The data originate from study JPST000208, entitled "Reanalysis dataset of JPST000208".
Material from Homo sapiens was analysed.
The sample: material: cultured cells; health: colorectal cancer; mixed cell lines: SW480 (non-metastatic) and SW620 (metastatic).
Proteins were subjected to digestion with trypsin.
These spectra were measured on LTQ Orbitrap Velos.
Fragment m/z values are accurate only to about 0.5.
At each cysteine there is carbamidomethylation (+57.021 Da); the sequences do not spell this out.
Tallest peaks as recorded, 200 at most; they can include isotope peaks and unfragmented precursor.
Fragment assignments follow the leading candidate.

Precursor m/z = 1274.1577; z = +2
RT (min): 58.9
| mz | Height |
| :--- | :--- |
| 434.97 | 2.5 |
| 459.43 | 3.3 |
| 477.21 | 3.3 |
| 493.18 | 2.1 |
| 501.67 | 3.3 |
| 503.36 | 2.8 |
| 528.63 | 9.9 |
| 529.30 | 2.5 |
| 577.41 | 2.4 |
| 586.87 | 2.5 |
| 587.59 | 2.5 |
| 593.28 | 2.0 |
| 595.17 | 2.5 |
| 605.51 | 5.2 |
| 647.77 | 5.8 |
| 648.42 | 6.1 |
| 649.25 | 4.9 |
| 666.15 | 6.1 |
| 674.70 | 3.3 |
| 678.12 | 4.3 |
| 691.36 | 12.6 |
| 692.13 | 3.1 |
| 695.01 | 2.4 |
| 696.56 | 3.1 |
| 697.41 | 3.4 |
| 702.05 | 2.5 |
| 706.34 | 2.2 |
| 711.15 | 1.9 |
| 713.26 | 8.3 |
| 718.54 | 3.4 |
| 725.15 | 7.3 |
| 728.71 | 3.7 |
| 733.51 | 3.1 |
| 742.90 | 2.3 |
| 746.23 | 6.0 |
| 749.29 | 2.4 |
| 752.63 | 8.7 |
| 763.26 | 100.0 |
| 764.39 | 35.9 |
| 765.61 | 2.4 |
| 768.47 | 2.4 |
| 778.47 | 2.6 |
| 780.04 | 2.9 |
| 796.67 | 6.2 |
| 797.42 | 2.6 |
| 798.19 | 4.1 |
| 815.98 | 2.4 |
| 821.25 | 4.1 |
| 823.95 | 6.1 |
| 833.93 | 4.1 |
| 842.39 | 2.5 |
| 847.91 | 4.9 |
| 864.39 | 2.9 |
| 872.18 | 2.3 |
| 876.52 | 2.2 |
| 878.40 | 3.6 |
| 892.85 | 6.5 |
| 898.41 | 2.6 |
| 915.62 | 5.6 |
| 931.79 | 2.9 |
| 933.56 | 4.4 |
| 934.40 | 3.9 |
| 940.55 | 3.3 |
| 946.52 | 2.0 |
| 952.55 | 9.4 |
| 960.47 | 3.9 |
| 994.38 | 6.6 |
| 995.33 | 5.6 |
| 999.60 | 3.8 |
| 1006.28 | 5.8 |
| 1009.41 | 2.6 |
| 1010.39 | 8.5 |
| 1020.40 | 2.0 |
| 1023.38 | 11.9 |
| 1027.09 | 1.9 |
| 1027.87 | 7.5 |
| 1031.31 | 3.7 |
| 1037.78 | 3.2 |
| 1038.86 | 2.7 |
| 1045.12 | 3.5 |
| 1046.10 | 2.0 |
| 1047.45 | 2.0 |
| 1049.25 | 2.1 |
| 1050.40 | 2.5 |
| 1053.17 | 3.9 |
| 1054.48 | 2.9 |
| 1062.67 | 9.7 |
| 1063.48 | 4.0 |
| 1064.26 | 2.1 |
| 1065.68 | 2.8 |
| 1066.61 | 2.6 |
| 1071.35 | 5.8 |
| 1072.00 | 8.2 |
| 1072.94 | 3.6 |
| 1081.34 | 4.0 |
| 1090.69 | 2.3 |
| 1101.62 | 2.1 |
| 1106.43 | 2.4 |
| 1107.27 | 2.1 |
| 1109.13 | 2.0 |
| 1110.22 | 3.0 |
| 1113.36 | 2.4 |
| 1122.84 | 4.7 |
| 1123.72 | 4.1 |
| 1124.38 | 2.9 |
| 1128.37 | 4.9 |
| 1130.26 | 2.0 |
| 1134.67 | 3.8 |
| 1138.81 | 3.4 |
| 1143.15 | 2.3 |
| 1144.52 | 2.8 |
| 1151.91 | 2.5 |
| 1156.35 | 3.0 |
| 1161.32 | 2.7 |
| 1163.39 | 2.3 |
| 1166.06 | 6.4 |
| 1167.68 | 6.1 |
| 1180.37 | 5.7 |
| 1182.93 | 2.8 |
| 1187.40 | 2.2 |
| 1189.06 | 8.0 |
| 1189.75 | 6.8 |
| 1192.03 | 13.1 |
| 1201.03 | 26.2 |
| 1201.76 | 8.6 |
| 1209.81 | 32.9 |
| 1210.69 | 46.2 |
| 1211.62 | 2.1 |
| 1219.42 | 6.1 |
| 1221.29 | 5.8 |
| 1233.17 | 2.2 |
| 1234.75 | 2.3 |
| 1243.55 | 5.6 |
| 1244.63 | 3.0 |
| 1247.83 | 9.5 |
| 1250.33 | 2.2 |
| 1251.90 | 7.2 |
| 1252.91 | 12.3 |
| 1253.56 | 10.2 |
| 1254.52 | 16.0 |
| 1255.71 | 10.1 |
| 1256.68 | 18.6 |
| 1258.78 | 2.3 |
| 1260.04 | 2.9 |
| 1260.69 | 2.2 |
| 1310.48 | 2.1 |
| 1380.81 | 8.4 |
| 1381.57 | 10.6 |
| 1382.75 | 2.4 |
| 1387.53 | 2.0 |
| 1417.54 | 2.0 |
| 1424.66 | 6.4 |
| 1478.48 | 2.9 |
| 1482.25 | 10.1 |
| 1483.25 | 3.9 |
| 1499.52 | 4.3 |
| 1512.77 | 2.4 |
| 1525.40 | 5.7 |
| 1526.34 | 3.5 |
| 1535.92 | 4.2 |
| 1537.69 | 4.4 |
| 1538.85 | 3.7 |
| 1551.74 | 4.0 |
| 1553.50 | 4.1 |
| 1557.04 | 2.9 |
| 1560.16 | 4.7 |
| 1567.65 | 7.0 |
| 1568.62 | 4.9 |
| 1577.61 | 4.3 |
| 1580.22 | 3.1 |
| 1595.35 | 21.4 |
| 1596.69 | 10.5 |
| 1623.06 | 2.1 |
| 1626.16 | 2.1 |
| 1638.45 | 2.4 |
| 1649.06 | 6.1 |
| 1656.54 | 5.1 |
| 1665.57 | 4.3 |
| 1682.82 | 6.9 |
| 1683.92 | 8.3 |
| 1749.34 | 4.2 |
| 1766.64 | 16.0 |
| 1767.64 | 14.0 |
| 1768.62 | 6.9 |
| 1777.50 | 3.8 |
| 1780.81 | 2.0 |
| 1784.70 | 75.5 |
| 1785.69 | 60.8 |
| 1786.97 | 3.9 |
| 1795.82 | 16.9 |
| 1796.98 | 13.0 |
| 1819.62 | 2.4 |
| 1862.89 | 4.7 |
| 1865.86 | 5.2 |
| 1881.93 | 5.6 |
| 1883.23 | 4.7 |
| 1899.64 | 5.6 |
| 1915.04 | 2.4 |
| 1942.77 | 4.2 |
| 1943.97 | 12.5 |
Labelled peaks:
y4 477.21
y8 952.55
y15 1784.70
y20++ 1189.06
b7 763.26
b9 +PY 1023.38
b10 +T 1124.38
b11 +E 1253.56
b12 +Q 1381.57
b12++ 691.36
b15 +TIS 1682.82
b16 +L 1795.82
b17 +F 1942.77
b21++ 1201.03
b7-NH3 746.23
b8-H2O 842.39
b9-NH3 1006.28
b10-H2O 1106.43
b7 isotope 764.39
b12 isotope 1382.75
b15 isotope 1683.92
y15 isotope 1785.69
b16 isotope 1796.98
Suggested sequence: AVTGYRDPYTEQTISLFQAMKK
Probability: 99%
Next best: none
Calculated monoisotopic mass: 2546.2839 Da | Backbone bonds with an ion: 12 of 21 | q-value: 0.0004 | Observed mass: 2546.301 Da